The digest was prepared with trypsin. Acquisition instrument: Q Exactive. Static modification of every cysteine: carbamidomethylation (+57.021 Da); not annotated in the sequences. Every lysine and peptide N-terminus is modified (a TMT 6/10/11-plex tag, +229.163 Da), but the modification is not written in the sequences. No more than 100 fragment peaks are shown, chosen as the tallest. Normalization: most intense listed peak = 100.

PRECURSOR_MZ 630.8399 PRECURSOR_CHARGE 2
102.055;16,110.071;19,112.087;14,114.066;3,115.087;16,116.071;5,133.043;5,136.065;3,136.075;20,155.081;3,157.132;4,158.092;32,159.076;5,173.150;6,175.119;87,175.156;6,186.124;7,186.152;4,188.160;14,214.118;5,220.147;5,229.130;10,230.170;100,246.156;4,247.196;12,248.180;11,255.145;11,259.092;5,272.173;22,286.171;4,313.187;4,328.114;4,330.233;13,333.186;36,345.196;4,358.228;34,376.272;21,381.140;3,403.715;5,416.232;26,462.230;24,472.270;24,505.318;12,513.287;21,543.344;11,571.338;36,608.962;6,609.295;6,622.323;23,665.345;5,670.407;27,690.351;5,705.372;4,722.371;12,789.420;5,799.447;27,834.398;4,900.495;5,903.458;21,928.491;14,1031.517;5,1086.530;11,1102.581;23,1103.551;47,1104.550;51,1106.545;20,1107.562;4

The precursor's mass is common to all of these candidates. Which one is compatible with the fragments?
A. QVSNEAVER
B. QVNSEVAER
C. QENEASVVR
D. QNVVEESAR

Answer: D, QNVVEESAR.

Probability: 0.99
Matched peaks: E immonium (102.055) | R-NH3 immonium (112.087) | y1-NH3+ (158.092) | int(SA) (159.076) | y1+ (175.119) | int(NV-CO) (186.124) | int(NV) (214.118) | y2-NH3+ (229.130) | cleaved tag (230.170) | y2+ (246.156) | int(EE) (259.092) | int(NVV) (313.187) | a1+ (330.233) | y3+ (333.186) | b1+ (358.228) | y4+ (462.230) | b2+ (472.270) | a3+ (543.344) | b3+ (571.338) | precursor-NH3++ (622.323) | b4+ (670.407) | b5+ (799.447) | a6+ (900.495) | y8+ (903.458) | b6+ (928.491)